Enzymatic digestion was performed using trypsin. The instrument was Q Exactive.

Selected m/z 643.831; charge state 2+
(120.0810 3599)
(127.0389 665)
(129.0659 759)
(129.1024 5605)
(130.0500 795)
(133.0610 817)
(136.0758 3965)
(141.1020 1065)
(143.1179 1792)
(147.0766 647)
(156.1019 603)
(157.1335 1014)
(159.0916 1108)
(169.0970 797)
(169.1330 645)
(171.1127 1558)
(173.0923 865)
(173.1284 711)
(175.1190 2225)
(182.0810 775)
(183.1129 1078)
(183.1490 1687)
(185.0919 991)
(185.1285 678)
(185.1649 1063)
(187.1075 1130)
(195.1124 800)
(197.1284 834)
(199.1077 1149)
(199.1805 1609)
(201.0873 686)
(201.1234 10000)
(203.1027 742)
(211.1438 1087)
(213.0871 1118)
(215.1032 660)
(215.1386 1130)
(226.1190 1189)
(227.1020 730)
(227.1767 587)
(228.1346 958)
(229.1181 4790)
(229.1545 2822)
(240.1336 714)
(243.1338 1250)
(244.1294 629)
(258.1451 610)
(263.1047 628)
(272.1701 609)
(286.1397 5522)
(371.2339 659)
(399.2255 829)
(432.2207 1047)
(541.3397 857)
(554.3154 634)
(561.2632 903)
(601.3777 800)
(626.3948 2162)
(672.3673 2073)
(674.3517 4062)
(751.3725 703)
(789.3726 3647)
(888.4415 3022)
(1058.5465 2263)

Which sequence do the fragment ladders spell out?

The precursor at m/z 643.831 with charge 2+ has a neutral mass of 1285.647 Da.

The y-ion series, read from the C-terminus, with a start of 19.018 (water plus a proton):
y1 175.1190: +156.1012 = R
y3 432.2207: +257.1017 = a gap, perhaps A + W, or E + Q
y4 561.2632: +129.0425 = E
y5 674.3517: +113.0885 = L/I
y6 789.3726: +115.0209 = D
y7 888.4415: +99.0689 = V
y9 1058.5465: +170.1050 = a gap, perhaps A + V, or G + L/I
How far from the last y ion to MH+? 228.11 = a gap, perhaps D + L/I, or E + V, or M + P

Here is the b series, read from the N-terminus and starting from a proton (1.007):
b2 229.1181: +228.1108 = a gap, perhaps D + L/I, or E + V, or M + P
b3 286.1397: +57.0216 = G
b4 399.2255: +113.0858 = L/I

These steps get as far as [gap 228.1108]GLVDLE[gap 257.1017]R, leaving the gaps open. L is written for L/I.

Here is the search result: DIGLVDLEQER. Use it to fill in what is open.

228.1108 = DI (calculated 228.111)
257.1017 = QE (calculated 257.101)
The peptide's calculated mass is 1285.651 Da.

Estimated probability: 99%
Fragment ions: 201.12 -> a2, 286.14 -> b3, 229.12 -> b2, 674.35 -> y5, 789.37 -> y6, 888.44 -> y7, 1058.55 -> y9, 175.12 -> y1, 432.22 -> y3, 561.26 -> y4, 399.23 -> b4, 258.15 -> a3